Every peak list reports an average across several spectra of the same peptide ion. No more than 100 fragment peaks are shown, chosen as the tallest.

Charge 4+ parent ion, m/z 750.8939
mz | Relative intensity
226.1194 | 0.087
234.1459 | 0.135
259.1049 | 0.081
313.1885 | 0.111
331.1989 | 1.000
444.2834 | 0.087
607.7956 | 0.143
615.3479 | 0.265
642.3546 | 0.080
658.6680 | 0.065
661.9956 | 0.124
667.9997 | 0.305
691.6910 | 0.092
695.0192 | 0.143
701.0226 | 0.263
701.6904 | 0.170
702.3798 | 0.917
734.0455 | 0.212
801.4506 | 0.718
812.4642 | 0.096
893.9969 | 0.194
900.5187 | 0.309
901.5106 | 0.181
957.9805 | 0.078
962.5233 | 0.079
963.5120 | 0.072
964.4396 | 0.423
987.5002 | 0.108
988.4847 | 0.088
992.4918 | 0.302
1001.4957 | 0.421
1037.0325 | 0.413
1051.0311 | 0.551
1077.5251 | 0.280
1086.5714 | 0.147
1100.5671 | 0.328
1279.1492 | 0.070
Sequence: IYDRETGEIHYGRVPAGSVVVSGNLPSK
Chance of being right: 90%
Could also be: nothing close
Mods: none; Elemental formula: C132H210N38O42; Backbone bonds with an ion: 13 of 27; Source protein: 2,3,4,5-tetrahydropyridine-2,6-dicarboxylate N-succinyltransferase (dapD, P0A9D8); Residues: 214-241; Protein's organism: Escherichia coli; Order taken from the database: I1-E8, G12-G17, G23-N24, S27-K28
Peak assignments: 226.1194 (int(PAG)), 234.1459 (y2), 259.1049 (int(SGN)), 313.1885 (y3-H2O), 331.1989 (y3), 444.2834 (y4), 607.7956 (b10 2+), 615.3479 (y6), 667.9997 (b18 3+), 701.0226 (b19 3+), 702.3798 (y7), 734.0455 (b20 3+), 801.4506 (y8), 812.4642 (y17 2+), 893.9969 (y18 2+), 900.5187 (y9), 901.5106 (y9 13C), 957.9805 (b17 2+), 962.5233 (y19 2+), 964.4396 (b8), 992.4918 (b18-H2O 2+), 1001.4957 (b18 2+), 1051.0311 (b19 2+), 1077.5251 (b9), 1100.5671 (b20 2+), 1279.1492 (b24 2+)

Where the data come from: The sample originates from Escherichia coli. Dissociation method: HCD.